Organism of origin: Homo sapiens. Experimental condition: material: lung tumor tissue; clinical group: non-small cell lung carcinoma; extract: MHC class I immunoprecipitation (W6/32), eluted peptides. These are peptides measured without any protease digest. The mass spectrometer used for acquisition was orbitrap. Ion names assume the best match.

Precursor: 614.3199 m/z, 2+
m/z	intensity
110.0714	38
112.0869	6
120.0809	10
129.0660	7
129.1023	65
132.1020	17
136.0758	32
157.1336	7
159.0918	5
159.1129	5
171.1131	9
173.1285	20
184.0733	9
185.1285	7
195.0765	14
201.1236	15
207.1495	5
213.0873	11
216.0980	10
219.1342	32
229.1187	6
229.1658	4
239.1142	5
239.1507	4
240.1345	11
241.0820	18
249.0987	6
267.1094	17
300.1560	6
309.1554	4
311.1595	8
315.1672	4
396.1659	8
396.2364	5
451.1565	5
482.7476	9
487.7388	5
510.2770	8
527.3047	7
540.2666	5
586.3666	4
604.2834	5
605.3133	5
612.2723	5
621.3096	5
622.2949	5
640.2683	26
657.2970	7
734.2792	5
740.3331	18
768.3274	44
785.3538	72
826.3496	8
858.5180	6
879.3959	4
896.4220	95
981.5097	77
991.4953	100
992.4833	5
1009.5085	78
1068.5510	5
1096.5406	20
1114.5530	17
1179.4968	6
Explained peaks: 112.0869 is imm. R-NH3; 132.1020 is y1+; 201.1236 is y2-H2O+; 213.0873 is a2+; 219.1342 is y2+; 241.0820 is b2+; 527.3047 is internal-NRQK; 605.3133 is precursor-H2O++; 612.2723 is a5+; 640.2683 is b5+; 740.3331 is a6+; 768.3274 is b6+; 858.5180 is y7+; 879.3959 is b7-NH3+; 896.4220 is b7+; 981.5097 is a8+; 991.4953 is b8-H2O+; 992.4833 is b8-NH3+; 1009.5085 is b8+; 1068.5510 is a9+; 1096.5406 is b9+
Peptide candidates:
1) (-17.03)-QEENRQKLSL [confident]
Elemental formula: C51H86N16O19 | Cleavages seen: 7 of 9 | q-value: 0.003 | Residues whose order the peaks leave open: Q1-E2, N4-R5